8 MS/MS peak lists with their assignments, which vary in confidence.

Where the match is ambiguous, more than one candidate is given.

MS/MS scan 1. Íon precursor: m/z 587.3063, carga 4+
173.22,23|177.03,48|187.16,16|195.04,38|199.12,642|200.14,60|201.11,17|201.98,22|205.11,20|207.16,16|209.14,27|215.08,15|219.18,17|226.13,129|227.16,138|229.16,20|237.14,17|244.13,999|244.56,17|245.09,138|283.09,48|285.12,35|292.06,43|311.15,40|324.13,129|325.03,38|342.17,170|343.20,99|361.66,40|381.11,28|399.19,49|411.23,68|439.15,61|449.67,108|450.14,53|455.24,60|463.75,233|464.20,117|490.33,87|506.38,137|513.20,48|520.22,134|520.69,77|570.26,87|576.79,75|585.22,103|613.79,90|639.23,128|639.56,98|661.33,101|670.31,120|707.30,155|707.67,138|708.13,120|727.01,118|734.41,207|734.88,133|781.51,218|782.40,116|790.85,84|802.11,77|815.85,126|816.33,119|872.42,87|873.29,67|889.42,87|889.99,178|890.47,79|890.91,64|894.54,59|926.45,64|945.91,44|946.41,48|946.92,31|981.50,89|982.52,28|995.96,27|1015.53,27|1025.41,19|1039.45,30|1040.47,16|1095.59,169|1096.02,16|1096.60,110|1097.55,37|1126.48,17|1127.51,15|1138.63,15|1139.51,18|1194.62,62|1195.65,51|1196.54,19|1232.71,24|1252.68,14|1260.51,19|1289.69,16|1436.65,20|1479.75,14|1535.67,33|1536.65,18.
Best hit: IIGFHGFAGN[Deamidated]HVNSIGAYFVPK - more likely than not, 70%; or IIGFHGFAGNHVN[Deamidated]SIGAYFVPK - less likely, 10%; or none of these - less likely, 20%
The site of the modification is ambiguous.
Fragment matches, assuming the first:
  244.13 y2
  490.33 y4
  781.51 y7
  894.54 y8
  981.50 y9
  1095.59 y10
  1194.62 y11
  889.99 y17++
  639.56 y18+++
  707.67 y20+++
  227.16 b2
  1015.53 b10
  576.79 b11++
  727.01 b14++
  734.41 b21+++
  226.13 y2-H2O
  209.14 b2-H2O
  199.12 a2
  872.42 a9
  782.40 y7 M+1
  982.52 y9 M+1
  1195.65 y11 M+1

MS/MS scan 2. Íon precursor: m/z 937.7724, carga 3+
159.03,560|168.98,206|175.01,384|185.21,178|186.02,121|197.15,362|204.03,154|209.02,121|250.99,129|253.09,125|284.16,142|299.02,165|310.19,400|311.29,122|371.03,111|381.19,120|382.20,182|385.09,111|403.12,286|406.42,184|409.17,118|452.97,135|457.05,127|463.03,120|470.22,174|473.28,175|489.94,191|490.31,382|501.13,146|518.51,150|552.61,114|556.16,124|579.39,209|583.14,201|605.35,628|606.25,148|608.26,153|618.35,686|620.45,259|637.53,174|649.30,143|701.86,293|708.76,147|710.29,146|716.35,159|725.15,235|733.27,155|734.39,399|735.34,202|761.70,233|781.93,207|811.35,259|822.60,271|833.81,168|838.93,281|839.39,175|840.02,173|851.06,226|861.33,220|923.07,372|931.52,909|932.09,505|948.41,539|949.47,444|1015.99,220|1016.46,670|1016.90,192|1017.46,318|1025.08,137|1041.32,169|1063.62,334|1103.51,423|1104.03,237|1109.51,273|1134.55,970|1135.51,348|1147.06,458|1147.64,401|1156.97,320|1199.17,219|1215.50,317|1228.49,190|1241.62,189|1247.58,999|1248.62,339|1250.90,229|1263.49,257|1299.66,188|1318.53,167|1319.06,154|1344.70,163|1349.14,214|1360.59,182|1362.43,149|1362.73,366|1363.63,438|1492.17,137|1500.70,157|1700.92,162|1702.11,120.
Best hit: no confident match

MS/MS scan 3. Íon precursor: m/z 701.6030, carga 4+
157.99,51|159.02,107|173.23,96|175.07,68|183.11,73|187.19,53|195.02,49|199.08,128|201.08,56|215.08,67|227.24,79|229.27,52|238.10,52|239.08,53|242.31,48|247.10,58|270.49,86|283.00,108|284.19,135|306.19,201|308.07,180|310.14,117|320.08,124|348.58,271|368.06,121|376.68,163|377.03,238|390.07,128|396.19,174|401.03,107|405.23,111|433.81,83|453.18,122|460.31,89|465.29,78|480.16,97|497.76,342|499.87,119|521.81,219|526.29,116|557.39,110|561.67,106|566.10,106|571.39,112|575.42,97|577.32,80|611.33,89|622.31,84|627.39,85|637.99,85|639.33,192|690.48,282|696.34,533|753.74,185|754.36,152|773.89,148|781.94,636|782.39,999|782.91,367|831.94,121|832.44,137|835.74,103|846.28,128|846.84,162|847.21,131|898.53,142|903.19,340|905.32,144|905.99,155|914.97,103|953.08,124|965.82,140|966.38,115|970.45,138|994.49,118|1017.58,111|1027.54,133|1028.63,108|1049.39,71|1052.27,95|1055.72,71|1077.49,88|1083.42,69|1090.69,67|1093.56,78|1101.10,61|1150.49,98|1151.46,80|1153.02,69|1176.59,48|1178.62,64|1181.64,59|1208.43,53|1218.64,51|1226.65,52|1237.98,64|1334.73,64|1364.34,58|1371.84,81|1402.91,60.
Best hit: RDHMVLLEFVTAAGITH[Carbamidomethyl]GMDELYK - less likely, 15%; or RDHMVLLEFVTAAGITHGM[Carbamidomethyl]DELYK - less likely, 10%; or RDHMVLLEFVTAAGITHGMDE[Carbamidomethyl]LYK - less likely, 5%; or none of these - more likely than not, 70%
The site of the modification is ambiguous.
Fragment matches, assuming the first:
  310.14 y2
  1049.39 y8
  1150.49 y9
  696.34 y12++
  782.39 y14++
  831.94 y15++
  905.32 y16++
  970.45 y17++
  1083.42 y19++
  639.33 b5
  320.08 b5++
  377.03 b6++
  994.49 b8
  497.76 b8++
  571.39 b9++
  405.23 y3-H2O
  622.31 b5-NH3
  611.33 a5
  1151.46 y9 M+1

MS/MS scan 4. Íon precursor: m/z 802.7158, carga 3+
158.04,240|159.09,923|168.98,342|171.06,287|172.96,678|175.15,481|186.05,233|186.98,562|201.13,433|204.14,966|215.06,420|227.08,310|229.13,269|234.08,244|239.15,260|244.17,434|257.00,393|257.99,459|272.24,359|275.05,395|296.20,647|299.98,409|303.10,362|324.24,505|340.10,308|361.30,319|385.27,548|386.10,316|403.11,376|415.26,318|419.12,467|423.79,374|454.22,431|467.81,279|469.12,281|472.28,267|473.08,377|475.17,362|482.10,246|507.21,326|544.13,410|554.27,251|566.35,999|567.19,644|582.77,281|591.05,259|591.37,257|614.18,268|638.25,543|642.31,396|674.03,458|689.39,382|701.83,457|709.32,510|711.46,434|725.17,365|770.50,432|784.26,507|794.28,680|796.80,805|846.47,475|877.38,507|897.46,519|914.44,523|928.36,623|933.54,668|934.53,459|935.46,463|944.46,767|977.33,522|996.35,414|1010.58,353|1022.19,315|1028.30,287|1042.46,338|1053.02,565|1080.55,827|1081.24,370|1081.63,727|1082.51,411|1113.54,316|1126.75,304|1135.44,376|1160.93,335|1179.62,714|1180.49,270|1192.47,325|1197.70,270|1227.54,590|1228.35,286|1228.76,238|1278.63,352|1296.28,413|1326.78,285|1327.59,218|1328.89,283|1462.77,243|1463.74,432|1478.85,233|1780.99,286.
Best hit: HW[Oxidation]ITFNEPWVFSHAGYDVGK - about even, 60%; or H[Oxidation]WITFNEPWVFSHAGYDVGK - less likely, 10%; or none of these - less likely, 30%
The site of the modification is ambiguous.
Fragment matches, assuming the first:
  204.14 y2
  303.10 y3
  638.25 y6
  709.32 y7
  846.47 y8
  933.54 y9
  1080.55 y10
  1179.62 y11
  1462.77 y13
  977.33 y17++
  1135.44 y19++
  340.10 b2
  171.06 b2++
  554.27 b4
  944.46 b7
  1227.54 b9
  614.18 b9++
  1326.78 b10
  186.05 y2-H2O
  159.09 immonium W
  934.53 y9 M+1
  1180.49 y11 M+1
  1228.35 b9 M+1
  1327.59 b10 M+1

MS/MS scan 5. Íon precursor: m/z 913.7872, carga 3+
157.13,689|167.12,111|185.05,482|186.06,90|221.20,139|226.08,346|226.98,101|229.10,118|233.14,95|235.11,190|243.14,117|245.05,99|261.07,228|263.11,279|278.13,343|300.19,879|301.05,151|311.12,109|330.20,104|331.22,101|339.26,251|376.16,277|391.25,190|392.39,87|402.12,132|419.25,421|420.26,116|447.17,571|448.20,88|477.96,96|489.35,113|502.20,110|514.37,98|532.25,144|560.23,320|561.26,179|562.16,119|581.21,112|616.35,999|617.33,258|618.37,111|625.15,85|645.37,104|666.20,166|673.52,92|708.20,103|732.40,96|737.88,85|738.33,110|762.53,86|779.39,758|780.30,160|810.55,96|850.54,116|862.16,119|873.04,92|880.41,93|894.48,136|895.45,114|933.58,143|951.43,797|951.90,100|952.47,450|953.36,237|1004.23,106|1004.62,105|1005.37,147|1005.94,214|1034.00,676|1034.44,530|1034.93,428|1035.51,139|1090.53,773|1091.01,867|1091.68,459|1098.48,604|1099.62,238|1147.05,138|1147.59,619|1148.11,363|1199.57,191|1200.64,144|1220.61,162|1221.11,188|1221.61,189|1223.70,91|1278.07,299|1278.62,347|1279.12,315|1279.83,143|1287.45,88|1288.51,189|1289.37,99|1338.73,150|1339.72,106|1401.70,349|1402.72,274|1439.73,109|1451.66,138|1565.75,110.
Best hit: ALDFILGWH[Carbamidomethyl]LDTTTFGDYPQIMK - about even, 50%; or ALDFILGWHLD[Carbamidomethyl]TTTFGDYPQIMK - less likely, 20%; or none of these - less likely, 30%
The site of the modification is ambiguous.
Fragment matches, assuming the first:
  278.13 y2
  391.25 y3
  616.35 y5
  779.39 y6
  894.48 y7
  951.43 y8
  1098.48 y9
  1199.57 y10
  1401.70 y12
  1005.94 y16++
  1034.00 y17++
  1091.01 y18++
  1147.05 y19++
  1220.61 y20++
  1278.07 y21++
  185.05 b2
  300.19 b3
  447.17 b4
  560.23 b5
  673.52 b6
  1223.70 b10
  1338.73 b11
  1439.73 b12
  261.07 y2-NH3
  502.20 y4-NH3
  167.12 b2-H2O
  157.13 a2
  419.25 a4
  532.25 a5
  645.37 a6
  448.20 b4 M+1
  617.33 y5 M+1
  780.30 y6 M+1
  1099.62 y9 M+1
  1200.64 y10 M+1
  1339.72 b11 M+1
  1402.72 y12 M+1

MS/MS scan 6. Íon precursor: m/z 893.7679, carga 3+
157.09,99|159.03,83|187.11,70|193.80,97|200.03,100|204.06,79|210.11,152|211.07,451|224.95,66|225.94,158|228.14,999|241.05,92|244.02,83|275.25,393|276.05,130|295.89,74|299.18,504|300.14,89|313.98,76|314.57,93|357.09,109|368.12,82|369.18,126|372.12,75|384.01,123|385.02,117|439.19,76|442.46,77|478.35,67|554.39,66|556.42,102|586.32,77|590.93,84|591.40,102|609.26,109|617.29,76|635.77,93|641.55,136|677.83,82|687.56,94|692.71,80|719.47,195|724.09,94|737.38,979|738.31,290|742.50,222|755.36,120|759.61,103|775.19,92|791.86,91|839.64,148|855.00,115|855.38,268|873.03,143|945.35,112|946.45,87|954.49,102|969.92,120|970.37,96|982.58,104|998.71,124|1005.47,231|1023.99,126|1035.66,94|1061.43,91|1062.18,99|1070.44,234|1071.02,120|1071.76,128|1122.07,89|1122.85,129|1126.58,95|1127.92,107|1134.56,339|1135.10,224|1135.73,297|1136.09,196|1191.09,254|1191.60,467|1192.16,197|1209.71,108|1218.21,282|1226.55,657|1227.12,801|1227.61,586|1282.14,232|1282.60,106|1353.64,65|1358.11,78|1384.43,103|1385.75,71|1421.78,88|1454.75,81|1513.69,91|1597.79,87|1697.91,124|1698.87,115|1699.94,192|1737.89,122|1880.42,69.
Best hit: VQALEEANNDLENKIQDW[Oxidation]YDKK - more likely than not, 70%; or none of these - less likely, 30%
Fragment matches:
  275.25 y2
  755.36 y5
  998.71 y7
  556.42 y8++
  1353.64 y10
  609.26 y14+++
  969.92 y15++
  1005.47 y16++
  1070.44 y17++
  1134.56 y18++
  1191.09 y19++
  1226.55 y20++
  228.14 b2
  299.18 b3
  855.38 b8
  372.12 y3-H2O
  737.38 y5-H2O
  210.11 b2-H2O
  211.07 b2-NH3
  200.03 a2
  738.31 y5-H2O M+1

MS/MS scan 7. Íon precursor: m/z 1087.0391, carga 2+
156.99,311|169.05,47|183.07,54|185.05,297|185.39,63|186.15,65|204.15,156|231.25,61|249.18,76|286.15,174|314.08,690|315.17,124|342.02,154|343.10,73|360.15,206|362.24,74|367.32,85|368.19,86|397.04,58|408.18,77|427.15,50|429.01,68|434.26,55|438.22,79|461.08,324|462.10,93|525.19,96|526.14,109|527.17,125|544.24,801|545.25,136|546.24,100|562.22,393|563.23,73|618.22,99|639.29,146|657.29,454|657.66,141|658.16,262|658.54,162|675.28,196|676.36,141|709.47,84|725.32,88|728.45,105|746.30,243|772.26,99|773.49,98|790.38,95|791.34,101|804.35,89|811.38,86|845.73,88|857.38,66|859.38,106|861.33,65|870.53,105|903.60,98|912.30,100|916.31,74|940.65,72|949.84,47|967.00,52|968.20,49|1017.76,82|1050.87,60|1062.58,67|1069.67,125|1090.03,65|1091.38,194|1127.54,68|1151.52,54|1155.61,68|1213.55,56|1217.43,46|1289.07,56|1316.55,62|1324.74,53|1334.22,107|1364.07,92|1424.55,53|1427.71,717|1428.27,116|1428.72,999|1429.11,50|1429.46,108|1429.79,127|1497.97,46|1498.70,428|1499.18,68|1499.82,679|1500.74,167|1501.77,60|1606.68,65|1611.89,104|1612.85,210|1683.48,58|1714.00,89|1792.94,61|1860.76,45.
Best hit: [Delta:H(2)C(2)]-SAEFTLAPDEYITALSAYGK - highly likely, 90%
Matched intensity: 41%
Fragment matches:
  204.15 y2
  367.32 y3
  438.22 y4
  525.19 y5
  709.47 y7
  1427.71 y13
  1498.70 y14
  1611.89 y15
  185.05 b2
  314.08 b3
  461.08 b4
  562.22 b5
  675.28 b6
  746.30 b7
  657.29 b6-H2O
  728.45 b7-H2O
  156.99 a2
  286.15 a3
  544.24 b5-H2O or y10++
  462.10 b4 M+1
  563.23 b5 M+1

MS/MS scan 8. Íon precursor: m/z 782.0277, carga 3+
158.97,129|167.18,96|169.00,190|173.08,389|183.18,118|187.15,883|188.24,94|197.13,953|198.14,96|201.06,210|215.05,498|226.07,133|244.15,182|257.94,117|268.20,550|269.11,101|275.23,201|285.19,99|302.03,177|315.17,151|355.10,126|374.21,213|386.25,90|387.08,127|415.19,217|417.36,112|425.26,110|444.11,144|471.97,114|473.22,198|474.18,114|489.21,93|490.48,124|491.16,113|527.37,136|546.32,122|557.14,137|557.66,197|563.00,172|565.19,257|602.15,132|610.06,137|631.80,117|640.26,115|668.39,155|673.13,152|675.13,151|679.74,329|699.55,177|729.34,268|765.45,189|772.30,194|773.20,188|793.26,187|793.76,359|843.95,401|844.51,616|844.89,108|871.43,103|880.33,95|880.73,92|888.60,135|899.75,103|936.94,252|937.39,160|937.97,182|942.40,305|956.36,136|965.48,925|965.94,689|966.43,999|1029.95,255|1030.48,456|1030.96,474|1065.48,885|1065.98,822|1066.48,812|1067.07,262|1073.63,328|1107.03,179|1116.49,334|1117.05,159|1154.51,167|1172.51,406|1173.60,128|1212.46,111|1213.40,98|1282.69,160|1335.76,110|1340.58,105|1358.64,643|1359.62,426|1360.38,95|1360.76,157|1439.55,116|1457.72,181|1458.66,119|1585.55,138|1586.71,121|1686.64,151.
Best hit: LTAEGGETGAVWDDGSH[Carbamidomethyl]DDVKK - less likely, 35%; or LTAEGGETGAVWDDGSHDD[Carbamidomethyl]VKK - less likely, 25%; or LTAEGGETGAVWDDGSHD[Carbamidomethyl]DVKK - less likely, 10%; or none of these - less likely, 30%
The site of the modification is ambiguous.
Fragment matches, assuming the first:
  275.23 y2
  374.21 y3
  489.21 y4
  942.40 y8
  1172.51 y10
  1358.64 y11
  679.74 y11++
  1457.72 y12
  729.34 y12++
  1585.55 y14
  793.76 y14++
  1686.64 y15
  843.95 y15++
  936.94 y17++
  965.48 y18++
  1029.95 y19++
  1065.48 y20++
  1116.49 y21++
  215.05 b2
  415.19 b4
  1340.58 y11-H2O
  197.13 b2-H2O
  268.20 b3-H2O
  640.26 b7-H2O
  187.15 a2
  1154.51 y10-H2O or b12-H2O
  158.97 immonium W
  1173.60 y10 M+1
  1359.62 y11 M+1
  1458.66 y12 M+1
  1586.71 y14 M+1

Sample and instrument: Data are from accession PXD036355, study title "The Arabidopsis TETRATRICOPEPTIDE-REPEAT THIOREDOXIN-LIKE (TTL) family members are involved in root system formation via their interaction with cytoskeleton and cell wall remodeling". Species of origin: Arabidopsis thaliana. The protease used was trypsin. The spectra were recorded on Orbitrap Fusion. Fragments were measured at unit resolution, so match them within 0.5 m/z.